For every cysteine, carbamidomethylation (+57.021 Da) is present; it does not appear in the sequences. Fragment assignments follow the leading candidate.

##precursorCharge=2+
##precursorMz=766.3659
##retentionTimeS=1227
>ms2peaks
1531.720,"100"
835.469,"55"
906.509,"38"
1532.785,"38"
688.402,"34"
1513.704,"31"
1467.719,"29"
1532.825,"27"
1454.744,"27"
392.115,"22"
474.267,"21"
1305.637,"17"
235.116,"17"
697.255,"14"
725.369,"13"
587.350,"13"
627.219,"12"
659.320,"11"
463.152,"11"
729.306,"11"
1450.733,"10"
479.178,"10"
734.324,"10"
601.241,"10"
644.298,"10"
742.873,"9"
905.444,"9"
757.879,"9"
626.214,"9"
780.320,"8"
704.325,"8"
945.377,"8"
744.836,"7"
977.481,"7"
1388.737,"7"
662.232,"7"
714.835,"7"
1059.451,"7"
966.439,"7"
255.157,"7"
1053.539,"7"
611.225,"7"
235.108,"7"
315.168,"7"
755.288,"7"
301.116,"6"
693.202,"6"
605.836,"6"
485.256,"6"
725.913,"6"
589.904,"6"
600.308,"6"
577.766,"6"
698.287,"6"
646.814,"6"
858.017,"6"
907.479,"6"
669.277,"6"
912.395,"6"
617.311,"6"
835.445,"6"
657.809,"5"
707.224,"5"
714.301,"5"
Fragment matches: [(474.267, "y5"), (587.350, "y6"), (688.402, "y7"), (835.469, "y8"), (906.509, "y9"), (1053.539, "y10"), (235.108, "b2"), (479.178, "b4"), (626.214, "b5"), (697.255, "b6"), (945.377, "b8"), (315.168, "y3-NH3"), (780.320, "b7-CH4SO"), (1531.720, "parent"), (392.115, "int. DEM(ox)"), (463.152, "int. ADEM(ox)")]
Sequence: YADEM(ox)AFTLAAANK
Confidence: 99%
Other possibilities: -
PTMs: oxidation on M5
Error: +9.7 ppm
Backbone bonds with an ion: 7 of 13
Measured neutral mass: 1530.717 Da
Order not shown by the fragments: Y1-A2, D3-E4, A10-K14

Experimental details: Digest: trypsin. Instrument | timsTOF Pro.